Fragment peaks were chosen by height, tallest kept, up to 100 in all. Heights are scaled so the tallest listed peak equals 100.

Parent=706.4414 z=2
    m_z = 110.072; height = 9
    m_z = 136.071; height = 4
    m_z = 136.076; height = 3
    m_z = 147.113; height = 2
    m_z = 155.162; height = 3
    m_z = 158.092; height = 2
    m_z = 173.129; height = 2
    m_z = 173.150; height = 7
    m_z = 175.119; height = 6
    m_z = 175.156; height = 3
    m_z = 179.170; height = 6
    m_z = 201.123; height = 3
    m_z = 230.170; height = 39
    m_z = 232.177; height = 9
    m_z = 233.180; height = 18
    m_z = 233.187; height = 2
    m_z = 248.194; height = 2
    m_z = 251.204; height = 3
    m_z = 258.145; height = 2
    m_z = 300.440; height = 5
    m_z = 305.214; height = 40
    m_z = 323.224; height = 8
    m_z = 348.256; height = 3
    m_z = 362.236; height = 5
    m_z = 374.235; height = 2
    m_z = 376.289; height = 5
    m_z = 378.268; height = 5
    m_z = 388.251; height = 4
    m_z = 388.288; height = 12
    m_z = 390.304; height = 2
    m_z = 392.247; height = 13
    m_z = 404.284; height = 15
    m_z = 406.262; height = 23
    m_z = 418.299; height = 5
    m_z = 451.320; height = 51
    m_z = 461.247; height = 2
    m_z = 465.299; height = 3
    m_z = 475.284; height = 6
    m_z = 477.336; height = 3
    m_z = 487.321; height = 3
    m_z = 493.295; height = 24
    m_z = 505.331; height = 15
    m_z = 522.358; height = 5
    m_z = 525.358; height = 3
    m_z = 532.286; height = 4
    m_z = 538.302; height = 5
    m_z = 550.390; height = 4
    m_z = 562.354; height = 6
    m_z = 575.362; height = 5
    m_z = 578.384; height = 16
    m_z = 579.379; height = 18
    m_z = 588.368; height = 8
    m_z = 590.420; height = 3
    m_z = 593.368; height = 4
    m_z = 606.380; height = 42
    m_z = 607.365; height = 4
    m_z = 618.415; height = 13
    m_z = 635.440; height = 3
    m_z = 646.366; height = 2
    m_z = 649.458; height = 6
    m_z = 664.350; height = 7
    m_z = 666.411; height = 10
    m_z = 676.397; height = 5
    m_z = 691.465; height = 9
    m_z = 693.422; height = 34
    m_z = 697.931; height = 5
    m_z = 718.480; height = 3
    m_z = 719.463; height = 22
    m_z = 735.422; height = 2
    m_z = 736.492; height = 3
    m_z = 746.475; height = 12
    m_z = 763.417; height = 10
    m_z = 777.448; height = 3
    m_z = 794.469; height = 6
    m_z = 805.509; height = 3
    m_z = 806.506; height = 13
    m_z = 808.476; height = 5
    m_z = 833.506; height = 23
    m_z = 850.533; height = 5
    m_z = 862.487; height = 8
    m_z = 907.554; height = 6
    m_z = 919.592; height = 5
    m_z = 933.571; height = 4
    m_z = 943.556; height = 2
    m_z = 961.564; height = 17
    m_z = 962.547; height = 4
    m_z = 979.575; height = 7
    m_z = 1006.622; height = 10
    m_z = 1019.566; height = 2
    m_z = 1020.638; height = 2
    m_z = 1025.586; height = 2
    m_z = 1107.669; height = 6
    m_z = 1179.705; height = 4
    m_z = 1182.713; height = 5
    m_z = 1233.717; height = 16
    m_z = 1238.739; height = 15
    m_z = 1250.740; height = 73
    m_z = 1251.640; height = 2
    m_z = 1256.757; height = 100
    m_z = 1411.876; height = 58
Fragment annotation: 451.320 y1+ +K(+304.21), 579.379 y2+ +Q, 666.411 y3+ +S, 794.469 y4+ +Q, 907.554 y5+ +L, 1020.638 y6+ +L, 392.247 b1+ +(+304.21)-S, 505.331 b2+ +L, 618.415 b3+ +L, 746.475 b4+ +Q, 833.506 b5+ +S, 961.564 b6+ +Q, 562.354 y2-NH3+, 777.448 y4-NH3+, 487.321 b2-H2O+, 943.556 b6-H2O+, 477.336 a2+, 590.420 a3+, 718.480 a4+, 805.509 a5+, 933.571 a6+, 697.931 p-NH3++, 1411.876 p+, 305.214 intact tag
Best candidate: (+304.21)-SLLQSQK(+304.21)
P(correct): 0.99
Monoisotopic mass: 1410.8692 Da
Precursor mass error: -0.6 ppm
Bond coverage: 6 of 6
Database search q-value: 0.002
Protein match: A-kinase anchor protein 11 (AKAP11, Q9UKA4)
Position in protein: 29-35
Observed mass: 1410.868 Da

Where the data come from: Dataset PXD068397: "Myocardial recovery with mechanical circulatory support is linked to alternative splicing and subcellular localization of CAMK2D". Origin (species): Homo sapiens. Proteins were cut into peptides with trypsin. Note that the instrument was Q Exactive HF-X. The peak lists were processed by MaxQuant, which moves fragments of known charge to their 1+ m/z.